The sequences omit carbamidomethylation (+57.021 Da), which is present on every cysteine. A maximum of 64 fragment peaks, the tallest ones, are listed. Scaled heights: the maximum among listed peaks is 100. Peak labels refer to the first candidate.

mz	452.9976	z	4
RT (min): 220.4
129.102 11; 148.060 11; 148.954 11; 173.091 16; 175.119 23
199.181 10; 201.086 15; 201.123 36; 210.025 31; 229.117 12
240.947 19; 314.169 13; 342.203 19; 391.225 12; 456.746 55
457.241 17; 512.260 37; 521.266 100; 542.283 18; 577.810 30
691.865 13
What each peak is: y1 +R (175.119), y6^2 (391.225), y7^2 +M (456.746), y8^2 +E (521.266), y9^2 +L (577.810), y11^2 +DL (691.865), b2 +AE (201.086), b3 +L (314.169), b5 +LD (542.283), y8-H2O^2 (512.260), a2 (173.091), int LD-CO (201.123), int LD (229.117), int LLD (342.203)
Sequence: AELLDLLEMELAHRR (tentative, 50%); or AELIDLLEMELAHRR (tentative, 50%)

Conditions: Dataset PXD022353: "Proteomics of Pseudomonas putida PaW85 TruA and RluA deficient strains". Sample: Pseudomonas putida KT2440. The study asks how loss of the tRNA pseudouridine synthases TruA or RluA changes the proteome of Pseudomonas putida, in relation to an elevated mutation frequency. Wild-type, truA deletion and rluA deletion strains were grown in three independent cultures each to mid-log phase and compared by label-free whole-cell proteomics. Experimental condition: strain: PaW85 (KT2440 isogenic); material: whole cells; genotype: truA deletion; medium: M9 glucose + casamino acids; time: mid-log phase. Proteolysis was carried out with trypsin. The mass spectrometer was LTQ Orbitrap XL.